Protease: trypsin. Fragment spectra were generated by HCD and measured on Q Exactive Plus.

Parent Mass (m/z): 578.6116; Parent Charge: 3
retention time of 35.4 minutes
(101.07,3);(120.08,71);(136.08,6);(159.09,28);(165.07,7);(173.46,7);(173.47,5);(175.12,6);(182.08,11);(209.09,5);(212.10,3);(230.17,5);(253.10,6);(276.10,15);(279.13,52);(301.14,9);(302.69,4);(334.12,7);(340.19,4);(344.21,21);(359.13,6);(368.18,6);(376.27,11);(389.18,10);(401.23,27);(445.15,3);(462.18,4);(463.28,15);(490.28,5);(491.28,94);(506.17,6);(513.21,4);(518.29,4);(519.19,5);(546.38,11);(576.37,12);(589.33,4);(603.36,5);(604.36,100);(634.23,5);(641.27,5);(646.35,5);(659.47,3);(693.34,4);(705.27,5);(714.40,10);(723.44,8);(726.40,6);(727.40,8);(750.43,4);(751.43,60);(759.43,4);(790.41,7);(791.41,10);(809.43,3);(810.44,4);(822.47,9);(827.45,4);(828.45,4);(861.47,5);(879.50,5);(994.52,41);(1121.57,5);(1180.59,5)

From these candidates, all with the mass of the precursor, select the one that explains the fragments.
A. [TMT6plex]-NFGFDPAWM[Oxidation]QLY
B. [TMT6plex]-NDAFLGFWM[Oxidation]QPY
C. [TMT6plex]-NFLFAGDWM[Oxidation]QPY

C, sequence [TMT6plex]-NFLFAGDWM[Oxidation]QPY. Matched b and y fragment ions: 3 for A, 5 for B and 10 for C.

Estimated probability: 98%
Peak labels: 182.08 = y(1) +Y | 279.13 = y(2) +P | 344.21 = b(1) +[TMT6plex]-N | 491.28 = b(2) +F | 604.36 = b(3) +L | 751.43 = b(4) +F | 822.47 = b(5) +A | 879.50 = b(6) +G | 994.52 = b(7) +D | 1180.59 = b(8) +W | 389.18 = y(3)-H2O | 861.47 = b(6)-H2O | 463.28 = a(2) | 576.37 = a(3) | 723.44 = a(4) | 276.10 = int. M[Oxidation]Q | 334.12 = int. WM[Oxidation] | 359.13 = int. GDW | 462.18 = int. WM[Oxidation]Q | 506.17 = int. GDWM[Oxidation] | 101.07 = Q immonium | 120.08 = F immonium | 136.08 = Y immonium | 159.09 = W immonium | 230.17 = cleaved tag